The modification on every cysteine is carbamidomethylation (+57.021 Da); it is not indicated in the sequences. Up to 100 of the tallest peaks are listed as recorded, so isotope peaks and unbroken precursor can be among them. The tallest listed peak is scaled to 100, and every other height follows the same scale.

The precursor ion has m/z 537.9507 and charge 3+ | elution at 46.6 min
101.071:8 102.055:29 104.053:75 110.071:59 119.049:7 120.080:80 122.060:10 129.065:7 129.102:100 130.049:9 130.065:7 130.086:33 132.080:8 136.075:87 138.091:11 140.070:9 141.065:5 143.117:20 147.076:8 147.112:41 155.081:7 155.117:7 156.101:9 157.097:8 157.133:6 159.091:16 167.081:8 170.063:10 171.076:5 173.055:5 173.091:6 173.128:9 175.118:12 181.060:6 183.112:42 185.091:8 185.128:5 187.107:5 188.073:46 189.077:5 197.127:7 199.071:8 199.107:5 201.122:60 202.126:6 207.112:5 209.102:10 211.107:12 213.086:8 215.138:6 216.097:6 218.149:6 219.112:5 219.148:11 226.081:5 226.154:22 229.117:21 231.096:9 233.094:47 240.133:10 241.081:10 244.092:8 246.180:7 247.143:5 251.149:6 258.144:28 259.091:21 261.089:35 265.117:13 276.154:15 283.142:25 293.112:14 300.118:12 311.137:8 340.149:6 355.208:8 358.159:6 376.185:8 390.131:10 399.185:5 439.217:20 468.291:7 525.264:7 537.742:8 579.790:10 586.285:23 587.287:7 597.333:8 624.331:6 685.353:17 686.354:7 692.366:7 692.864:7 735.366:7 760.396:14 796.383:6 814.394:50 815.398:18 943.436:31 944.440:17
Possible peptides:
1. EVPKPSDVYELHAK (99%)
Chemical formula: C73H114N18O23
Mass error: -0.1 ppm
Bonds covered: 8 of 13
Protein match: Bm6380 (Bma-mrg-1.2, A0A0K0JMY2)
Observed mass: 1610.830 Da
Annotated peaks: 147.11 -> y1, 218.15 -> y2, 355.21 -> y3, 468.29 -> y4, 597.33 -> y5, 760.40 -> y6, 579.79 -> y10^2, 692.37 -> y12^2, 229.12 -> b2, 129.10 -> y1-H2O, 130.09 -> y1-NH3, 211.11 -> b2-H2O, 735.37 -> b7-H2O, 102.06 -> a1, 201.12 -> a2, 300.12 -> internal PSD, 399.19 -> internal PSDV, 525.26 -> internal PKPSD, 624.33 -> internal PKPSDV, 110.07 -> H immonium, 136.08 -> Y immonium, 202.13 -> a2+i, 692.86 -> y12^2+i
Looks chimeric with: MEEVFYEK, 2+, precursor 537.74. Ions: 261.09 -> b2, 276.15 -> y2, 390.13 -> b3, 439.22 -> y3, 586.29 -> y4, 685.35 -> y5, 814.39 -> y6, 943.44 -> y7

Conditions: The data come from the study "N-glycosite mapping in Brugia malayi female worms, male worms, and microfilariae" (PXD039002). Source species: Brugia malayi. Experimental condition: material: microfilariae; time: microfilariae; treatment: PNGase F deglycosylation in 18O water; extract: total tryptic peptides (no enrichment). Peptides were generated by digestion with trypsin. Mass spectrometer: Q Exactive. Fragmentation method: HCD.